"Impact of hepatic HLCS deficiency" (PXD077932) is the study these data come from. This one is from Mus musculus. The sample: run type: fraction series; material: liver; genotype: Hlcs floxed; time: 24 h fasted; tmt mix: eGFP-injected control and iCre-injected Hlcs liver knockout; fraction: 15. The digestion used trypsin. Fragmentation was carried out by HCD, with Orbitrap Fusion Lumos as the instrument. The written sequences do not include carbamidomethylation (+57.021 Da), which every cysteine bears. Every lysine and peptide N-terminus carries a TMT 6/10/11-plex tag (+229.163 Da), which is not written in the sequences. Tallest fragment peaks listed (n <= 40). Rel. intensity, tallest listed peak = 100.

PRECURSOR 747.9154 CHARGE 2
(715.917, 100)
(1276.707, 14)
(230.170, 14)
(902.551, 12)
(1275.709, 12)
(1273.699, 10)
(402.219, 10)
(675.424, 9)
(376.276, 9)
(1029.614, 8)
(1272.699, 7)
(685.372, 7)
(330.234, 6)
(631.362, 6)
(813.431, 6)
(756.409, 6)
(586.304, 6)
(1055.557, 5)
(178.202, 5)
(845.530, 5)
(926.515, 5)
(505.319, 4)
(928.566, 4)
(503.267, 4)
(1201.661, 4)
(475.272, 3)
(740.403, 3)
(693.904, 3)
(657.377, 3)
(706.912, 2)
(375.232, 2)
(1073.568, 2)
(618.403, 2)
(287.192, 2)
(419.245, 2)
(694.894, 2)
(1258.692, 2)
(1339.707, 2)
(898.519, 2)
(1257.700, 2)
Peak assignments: cleaved tag (230.17), b1 (287.19), y1 (376.28), b2 (402.22), a3 (475.27), b3 (503.27), y2 (505.32), b4-CH4SO (586.30), y3 (618.40), y4 (675.42), b5-CH4SO (685.37), p-CH4SO++ (715.92), b6-CH4SO (756.41), b7-CH4SO (813.43), y6 (845.53), b8-CH4SO (926.52), y7-CH4SO (928.57), y8-CH4SO (1029.61), b9-CH4SO (1055.56)
Proposed peptide: GDTM[Oxidation]VAGLEK
Confidence: high
Chemical formula: C58[13C]8H113N13[15N]2O21S | Mass error: -0.2 ppm | Backbone bonds with an ion: 8 of 9 | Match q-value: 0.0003 | Protein: Progranulin (Grn, P28798) | Protein's organism: Mus musculus | Order not fixed by the main ion series: V5-A6